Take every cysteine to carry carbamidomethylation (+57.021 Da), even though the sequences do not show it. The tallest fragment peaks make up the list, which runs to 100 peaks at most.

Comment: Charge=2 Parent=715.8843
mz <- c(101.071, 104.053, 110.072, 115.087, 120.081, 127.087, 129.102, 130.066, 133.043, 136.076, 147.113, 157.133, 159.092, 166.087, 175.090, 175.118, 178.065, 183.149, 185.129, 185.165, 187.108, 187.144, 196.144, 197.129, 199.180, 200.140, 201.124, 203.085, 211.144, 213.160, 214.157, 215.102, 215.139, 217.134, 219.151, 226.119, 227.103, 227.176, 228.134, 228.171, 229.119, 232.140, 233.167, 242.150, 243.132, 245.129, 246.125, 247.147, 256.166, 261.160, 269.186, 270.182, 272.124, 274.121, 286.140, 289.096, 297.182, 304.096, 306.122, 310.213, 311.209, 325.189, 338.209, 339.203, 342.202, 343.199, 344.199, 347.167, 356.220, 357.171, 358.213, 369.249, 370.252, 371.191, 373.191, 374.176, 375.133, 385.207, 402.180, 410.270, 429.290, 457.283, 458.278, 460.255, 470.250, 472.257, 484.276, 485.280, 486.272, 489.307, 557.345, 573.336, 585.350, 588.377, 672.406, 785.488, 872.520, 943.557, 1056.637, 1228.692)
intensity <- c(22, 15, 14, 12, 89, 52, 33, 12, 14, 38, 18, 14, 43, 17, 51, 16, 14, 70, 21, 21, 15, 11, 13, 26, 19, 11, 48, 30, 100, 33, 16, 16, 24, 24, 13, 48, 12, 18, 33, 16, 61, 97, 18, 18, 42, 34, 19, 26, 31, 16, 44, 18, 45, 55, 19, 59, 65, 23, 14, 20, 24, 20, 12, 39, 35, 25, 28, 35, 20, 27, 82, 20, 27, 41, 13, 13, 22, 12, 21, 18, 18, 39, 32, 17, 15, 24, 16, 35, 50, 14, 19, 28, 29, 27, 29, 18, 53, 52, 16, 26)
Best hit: AMGDLASLVLLN(deam)GR (confidence 99%)
Modifications: deamidation on N12
Formula: C61H107N17O20S
Monoisotopic mass: 1429.7599 Da
Mass error: -4.1 ppm
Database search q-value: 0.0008
Source protein: Ribonuclease P/MRP protein subunit RPP1 (RPP1, P38786)
Taxon: Saccharomyces cerevisiae
Observed mass: 1429.754 Da
Residues the ladder does not order: A1-M2, G3-D4
Annotated peaks:
mz,ion
104.053,M immonium
175.090,a2
175.118,y1
203.085,b2
232.140,y2
347.167,y3
375.133,b4
460.255,y4
573.336,y5
672.406,y6
785.488,y7
872.520,y8
943.557,y9
1056.637,y10
1228.692,y12

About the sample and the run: Species sampled: Saccharomyces cerevisiae. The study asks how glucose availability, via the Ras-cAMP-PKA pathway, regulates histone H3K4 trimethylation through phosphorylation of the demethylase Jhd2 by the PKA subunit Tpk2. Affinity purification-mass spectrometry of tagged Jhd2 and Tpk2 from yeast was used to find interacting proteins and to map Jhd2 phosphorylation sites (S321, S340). Conditions of this sample: material: affinity-purified protein complexes from cell lysate; medium: YPD rich medium; time: grown to OD600 1.0; extract: anti-FLAG or IgG bead affinity purification, on-bead trypsin digest. Protein cleavage by trypsin. Fragmentation was carried out by HCD, with Q Exactive HF as the instrument.